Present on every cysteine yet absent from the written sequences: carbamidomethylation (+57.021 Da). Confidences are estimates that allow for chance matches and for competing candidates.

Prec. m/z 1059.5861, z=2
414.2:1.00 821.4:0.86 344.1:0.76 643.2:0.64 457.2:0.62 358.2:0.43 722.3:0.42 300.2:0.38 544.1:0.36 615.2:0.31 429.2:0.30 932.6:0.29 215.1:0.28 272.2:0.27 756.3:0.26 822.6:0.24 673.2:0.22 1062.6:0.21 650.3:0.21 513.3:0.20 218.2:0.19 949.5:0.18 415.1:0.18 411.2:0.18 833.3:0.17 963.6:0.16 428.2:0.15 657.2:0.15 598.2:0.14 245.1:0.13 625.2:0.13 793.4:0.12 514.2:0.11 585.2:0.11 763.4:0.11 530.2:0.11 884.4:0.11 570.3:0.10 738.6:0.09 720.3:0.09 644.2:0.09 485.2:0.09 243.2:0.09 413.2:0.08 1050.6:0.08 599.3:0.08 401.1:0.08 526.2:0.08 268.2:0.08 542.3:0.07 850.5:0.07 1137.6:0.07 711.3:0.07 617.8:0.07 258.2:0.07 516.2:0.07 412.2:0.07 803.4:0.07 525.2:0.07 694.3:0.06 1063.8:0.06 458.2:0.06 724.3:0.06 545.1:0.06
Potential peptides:
#1 VDELWIQPSSSLLHVPVAK, probability 99%
Modified residues: none
Calculated monoisotopic mass: 2117.1521 Da
Precursor error: +2.6 ppm
Explained intensity: 47%
Protein: 5-methyltetrahydropteroyltriglutamate--homocysteine methyltransferase (metE, P80877)
Taxon: Bacillus subtilis
Precursor neutral mass: 2117.158 Da
Residues whose order the peaks leave open: V1-D2, P8-S9, S11-L12, P16-V17, A18-K19
Peak identities: b2 = 215.1, y2 = 218.2, b3 = 344.1, y4 = 414.2, y4 isotope = 415.1, a4 = 429.2, b4 = 457.2, b4 isotope = 458.2, y5 = 513.3, a5 = 615.2, y12++ = 617.8, b5-H2O = 625.2, b5 = 643.2, b5 isotope = 644.2, y6 = 650.3, y14++ = 738.6, b6 = 756.3, y7 = 763.4, b14++ = 803.4, b7 = 884.4, y9 = 963.6, y10 = 1050.6

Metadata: The sample comes from Bacillus subtilis subsp. subtilis NCIB 3610 = ATCC 6051 = DSM 10. Sample details: strain: NCIB 3610; material: pellicle biofilm cells; time: 32 h. Protease used: trypsin. Ion dissociation was performed by HCD. The fragment scans are low resolution (about ±0.5 m/z).